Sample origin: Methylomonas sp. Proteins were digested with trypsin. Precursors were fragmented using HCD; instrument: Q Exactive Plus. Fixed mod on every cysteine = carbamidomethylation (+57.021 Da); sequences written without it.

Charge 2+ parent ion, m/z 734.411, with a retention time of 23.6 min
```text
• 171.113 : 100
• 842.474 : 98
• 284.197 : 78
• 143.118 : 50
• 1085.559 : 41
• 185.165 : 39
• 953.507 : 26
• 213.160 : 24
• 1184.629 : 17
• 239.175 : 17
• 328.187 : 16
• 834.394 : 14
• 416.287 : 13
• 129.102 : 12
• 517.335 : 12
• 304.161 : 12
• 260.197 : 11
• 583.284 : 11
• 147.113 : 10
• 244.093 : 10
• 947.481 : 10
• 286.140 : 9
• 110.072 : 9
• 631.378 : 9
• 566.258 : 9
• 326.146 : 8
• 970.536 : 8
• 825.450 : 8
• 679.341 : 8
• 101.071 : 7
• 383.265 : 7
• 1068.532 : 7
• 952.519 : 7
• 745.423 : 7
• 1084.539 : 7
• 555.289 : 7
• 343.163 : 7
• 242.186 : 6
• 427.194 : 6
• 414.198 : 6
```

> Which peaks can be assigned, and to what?
101.07: imm Q
129.10: y1-H2O+
143.12: a2+
147.11: y1+
171.11: b2+
185.17: internal VL-CO
213.16: internal VL
242.19: y2-H2O+
244.09: internal DQ
260.20: y2+
284.20: b3+
326.15: internal PNN
328.19: internal LVD
343.16: internal VDQ
383.27: b4+
416.29: y4+
427.19: internal PNNT
517.34: y5+
583.28: internal PNNTGV
631.38: y6+
745.42: y7+
825.45: y8-NH3+
842.47: y8+
952.52: y9-H2O+
953.51: y9-NH3+
970.54: y9+
1068.53: y10-NH3+
1085.56: y10+
1184.63: y11+

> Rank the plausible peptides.
AVLVDQPNNTGVLK
Estimated probability: 99%